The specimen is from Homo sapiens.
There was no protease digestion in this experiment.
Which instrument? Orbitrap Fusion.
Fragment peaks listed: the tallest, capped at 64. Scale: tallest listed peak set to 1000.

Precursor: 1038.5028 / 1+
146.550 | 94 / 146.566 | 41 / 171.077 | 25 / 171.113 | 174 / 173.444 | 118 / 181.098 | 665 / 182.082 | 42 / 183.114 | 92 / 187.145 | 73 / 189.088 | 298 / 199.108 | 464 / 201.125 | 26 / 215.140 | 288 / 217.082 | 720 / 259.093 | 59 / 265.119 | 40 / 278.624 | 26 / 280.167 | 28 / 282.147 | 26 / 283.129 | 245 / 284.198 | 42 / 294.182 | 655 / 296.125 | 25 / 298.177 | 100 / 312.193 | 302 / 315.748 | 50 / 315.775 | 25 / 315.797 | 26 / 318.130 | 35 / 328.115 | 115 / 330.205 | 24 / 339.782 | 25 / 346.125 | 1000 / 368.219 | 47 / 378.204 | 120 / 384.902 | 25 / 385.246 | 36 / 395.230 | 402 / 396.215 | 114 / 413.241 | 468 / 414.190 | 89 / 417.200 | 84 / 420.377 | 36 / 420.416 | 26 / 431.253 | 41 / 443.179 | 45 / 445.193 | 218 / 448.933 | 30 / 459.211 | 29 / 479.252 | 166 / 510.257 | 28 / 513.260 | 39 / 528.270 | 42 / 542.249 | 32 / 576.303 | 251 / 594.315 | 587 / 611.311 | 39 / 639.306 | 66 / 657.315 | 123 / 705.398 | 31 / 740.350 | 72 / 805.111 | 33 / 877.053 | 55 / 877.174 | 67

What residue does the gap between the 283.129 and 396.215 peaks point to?
A difference of 113.086 is observed; it matches leucine or isoleucine (L/I), residue mass 113.084.

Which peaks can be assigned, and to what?
182.082 y_1, 283.129 y_2, 396.215 y_3, 594.315 y_5, 217.082 b_2, 346.125 b_3, 445.193 b_4, 542.249 b_5, 265.119 y_2-H2O, 378.204 y_3-H2O, 479.252 y_4-H2O, 576.303 y_5-H2O, 189.088 a_2, 318.130 a_3, 417.200 a_4, 280.167 int. VPT-H2O, 294.182 int. PTL-H2O, 298.177 int. VPT, 312.193 int. PTL, 413.241 int. PTLT

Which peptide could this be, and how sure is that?
SEEVPTLTY, probability 99%

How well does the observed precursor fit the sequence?
Expected m/z 1038.4990; deviation +3.7 ppm.